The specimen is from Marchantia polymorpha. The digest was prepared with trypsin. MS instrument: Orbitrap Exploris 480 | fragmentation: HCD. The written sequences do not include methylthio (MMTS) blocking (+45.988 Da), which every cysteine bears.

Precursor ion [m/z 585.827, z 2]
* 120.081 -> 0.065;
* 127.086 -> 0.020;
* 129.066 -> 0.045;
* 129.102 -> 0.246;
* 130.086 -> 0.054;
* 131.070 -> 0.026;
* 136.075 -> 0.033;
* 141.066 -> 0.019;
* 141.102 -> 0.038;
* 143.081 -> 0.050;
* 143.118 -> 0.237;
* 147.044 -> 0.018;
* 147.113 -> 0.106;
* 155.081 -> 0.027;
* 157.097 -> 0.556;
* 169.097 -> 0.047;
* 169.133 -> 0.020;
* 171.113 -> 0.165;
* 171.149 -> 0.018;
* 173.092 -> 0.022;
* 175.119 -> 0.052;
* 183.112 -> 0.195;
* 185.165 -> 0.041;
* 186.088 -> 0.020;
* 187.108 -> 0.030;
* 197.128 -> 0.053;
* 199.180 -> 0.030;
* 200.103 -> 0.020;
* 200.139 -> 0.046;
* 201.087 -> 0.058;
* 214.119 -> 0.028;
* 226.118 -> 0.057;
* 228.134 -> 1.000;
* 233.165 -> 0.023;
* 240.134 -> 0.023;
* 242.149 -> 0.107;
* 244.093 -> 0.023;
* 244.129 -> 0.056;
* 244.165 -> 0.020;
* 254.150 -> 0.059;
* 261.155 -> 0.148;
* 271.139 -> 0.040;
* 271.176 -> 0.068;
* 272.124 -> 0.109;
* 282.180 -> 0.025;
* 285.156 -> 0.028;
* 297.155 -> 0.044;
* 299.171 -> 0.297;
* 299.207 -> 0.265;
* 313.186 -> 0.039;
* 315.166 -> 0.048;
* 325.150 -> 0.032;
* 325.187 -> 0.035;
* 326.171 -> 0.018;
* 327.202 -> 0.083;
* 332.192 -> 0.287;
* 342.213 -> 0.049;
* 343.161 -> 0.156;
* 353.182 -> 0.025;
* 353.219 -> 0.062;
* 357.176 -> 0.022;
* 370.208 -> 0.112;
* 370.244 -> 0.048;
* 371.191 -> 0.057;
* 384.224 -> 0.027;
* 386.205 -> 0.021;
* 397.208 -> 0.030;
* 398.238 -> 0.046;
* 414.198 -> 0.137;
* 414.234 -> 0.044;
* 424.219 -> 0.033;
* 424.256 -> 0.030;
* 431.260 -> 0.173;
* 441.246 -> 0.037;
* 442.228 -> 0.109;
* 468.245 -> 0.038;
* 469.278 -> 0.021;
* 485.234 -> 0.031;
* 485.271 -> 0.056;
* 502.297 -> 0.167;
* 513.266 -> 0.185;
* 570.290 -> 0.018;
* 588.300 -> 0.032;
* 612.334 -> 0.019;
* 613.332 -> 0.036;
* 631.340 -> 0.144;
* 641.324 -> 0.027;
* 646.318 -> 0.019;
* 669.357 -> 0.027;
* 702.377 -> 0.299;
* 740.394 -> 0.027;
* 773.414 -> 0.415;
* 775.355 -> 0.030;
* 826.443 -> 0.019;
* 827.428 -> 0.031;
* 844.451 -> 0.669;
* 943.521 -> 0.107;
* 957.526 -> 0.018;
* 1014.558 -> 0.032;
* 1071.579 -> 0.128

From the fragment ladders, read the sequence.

The 2+ precursor ion, m/z 585.827, has neutral mass 1169.639 Da.

y ions: C-terminus first, starting mass water plus a proton (19.018):
y1 147.113: +128.095 = K
y2 261.155: +114.042 = N
y3 332.192: +71.037 = A
y4 431.260: +99.068 = V
y5 502.297: +71.037 = A
y6 631.340: +129.043 = E
y7 702.377: +71.037 = A
y8 773.414: +71.037 = A
y9 844.451: +71.037 = A
y10 943.521: +99.070 = V
y11 1014.558: +71.037 = A
y12 1071.579: +57.021 = G
Remaining mass between the last y ion and MH+: 99.07 = V

From a start of one proton (1.007), the b ions read from the N-terminal end:
b ion 157.097: +156.090 = maybe R, or G + V; order not shown
b ion 228.134: +71.037 = A
b ion 327.202: +99.068 = V
b ion 398.238: +71.036 = A
b ion 469.278: +71.040 = A
b ion 669.357: +200.079 = maybe A + E; order not shown
b ion 740.394: +71.037 = A

With a calculated mass of 1169.640 Da, VGAVAAAEAVANK is the matched peptide.

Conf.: confident
Explained peaks:
y1	147.113
y2	261.155
y3	332.192
y4	431.260
y5	502.297
y6	631.340
y7	702.377
y8	773.414
y9	844.451
y10	943.521
y11	1014.558
y12	1071.579
b2	157.097
b3	228.134
b4	327.202
b5	398.238
b6	469.278
b8	669.357
b9	740.394
y1-17	130.086
y2-17	244.129
y3-17	315.166
y4-17	414.234
y5-17	485.271
y6-18	613.332
y9-18	826.443
y9-17	827.428
a2	129.102
a3	200.139
a4	299.207
a5	370.244
int(GA)	129.066
int(AA)	143.081
int(AV-28)	143.118
int(AV)	171.113
int(AE-28)	173.092
int(AN)	186.088
int(AE)	201.087
int(AAA)	214.119
int(AVA)	242.149
int(AAE)	272.124
int(VAN)	285.156
int(GAVA)	299.171
int(AVAA)	313.186
int(AAAE)	343.161
int(AEAV)	371.191